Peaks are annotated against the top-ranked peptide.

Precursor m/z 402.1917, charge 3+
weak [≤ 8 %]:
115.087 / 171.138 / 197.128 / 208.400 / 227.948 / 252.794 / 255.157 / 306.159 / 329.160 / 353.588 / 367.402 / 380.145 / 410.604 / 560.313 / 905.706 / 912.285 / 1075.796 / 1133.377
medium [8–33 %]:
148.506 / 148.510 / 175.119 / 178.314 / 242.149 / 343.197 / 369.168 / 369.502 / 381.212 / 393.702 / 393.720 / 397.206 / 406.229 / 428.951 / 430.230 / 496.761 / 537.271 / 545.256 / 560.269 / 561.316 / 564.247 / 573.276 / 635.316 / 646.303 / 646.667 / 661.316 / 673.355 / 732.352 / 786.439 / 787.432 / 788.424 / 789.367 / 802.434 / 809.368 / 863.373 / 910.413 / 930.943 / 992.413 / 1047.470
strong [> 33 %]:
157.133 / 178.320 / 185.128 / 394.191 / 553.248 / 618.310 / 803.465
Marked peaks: 175.12 (y1 +R), 553.25 (y9²⁺), 369.17 (y9³⁺), 397.21 (z3 +THR), 560.27 (z4 +Y), 661.32 (z5 +T), 863.37 (z7 +SD), 992.41 (z8 +E), 197.13 (b2 +VP), 343.20 (c3 +VPE), 430.23 (c4 +S), 545.26 (c5 +D), 646.30 (c6 +T), 809.37 (c7 +Y), 910.41 (c8 +T), 1047.47 (c9 +H), 380.15 (DTY internal)
Best candidate: VPESDTYTHR
Confidence: very strong, 99%
Monoisotopic mass: 1203.5520 Da; Error: +1.0 ppm; Share of listed intensity explained: 27%; Backbone bonds with an ion: 9 of 9; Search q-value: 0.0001; Order not fixed by the main ion series: none

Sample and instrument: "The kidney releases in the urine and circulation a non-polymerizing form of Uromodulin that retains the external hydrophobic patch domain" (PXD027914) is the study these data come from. The peptides result from digestion with trypsin. Peptide fragmentation: EThcD.